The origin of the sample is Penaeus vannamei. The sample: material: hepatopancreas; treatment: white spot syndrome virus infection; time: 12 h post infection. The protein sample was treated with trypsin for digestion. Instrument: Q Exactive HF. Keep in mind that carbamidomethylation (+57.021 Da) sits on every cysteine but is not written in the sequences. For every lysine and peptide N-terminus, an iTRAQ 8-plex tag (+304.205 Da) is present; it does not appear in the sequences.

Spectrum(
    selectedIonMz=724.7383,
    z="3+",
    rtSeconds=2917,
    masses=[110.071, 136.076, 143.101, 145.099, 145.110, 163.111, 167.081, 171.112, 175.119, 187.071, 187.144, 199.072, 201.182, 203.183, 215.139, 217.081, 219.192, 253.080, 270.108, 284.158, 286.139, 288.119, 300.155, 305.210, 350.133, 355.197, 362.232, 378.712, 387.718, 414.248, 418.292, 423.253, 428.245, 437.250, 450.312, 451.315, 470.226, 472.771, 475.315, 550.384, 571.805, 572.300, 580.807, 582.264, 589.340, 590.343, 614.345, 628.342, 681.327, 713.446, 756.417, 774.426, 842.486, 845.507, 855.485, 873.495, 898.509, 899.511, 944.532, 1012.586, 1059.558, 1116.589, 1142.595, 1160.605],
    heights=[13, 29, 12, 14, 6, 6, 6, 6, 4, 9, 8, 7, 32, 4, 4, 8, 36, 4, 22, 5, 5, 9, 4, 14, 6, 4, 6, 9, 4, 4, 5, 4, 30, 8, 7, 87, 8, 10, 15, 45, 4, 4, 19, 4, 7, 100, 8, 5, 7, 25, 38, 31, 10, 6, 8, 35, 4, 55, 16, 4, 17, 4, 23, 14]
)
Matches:
1) GLDPSVADTIGEYVK 0.99
Share of listed intensity explained: 70%; Bond coverage: 13 of 14; Protein: histidine--tRNA ligase (C7M84_013248, A0A423SWM4); Protein positions: 319-333; Observed mass: 2171.193 Da
Marked peaks: 136.076 -> immonium Y, 171.112 -> int VA, 187.071 -> int AD, 187.144 -> int TI-28, 199.072 -> int DT-18, 215.139 -> int TI, 217.081 -> int DT, 270.108 -> int ADT-18, 284.158 -> int PSV, 286.139 -> int VAD, 288.119 -> int ADT, 300.155 -> int IGE, 305.210 -> tag ion, 350.133 -> int GEY, 355.197 -> int PSVA, 362.232 -> b1, 451.315 -> y1, 470.226 -> int PSVAD, 475.315 -> b2, 550.384 -> y2, 590.343 -> b3, 713.446 -> y3, 756.417 -> b5-18, 774.426 -> b5, 842.486 -> y4, 855.485 -> b6-18, 873.495 -> b6, 899.511 -> y5, 944.532 -> b7, 1012.586 -> y6, 1059.558 -> b8, 1142.595 -> b9-18, 1160.605 -> b9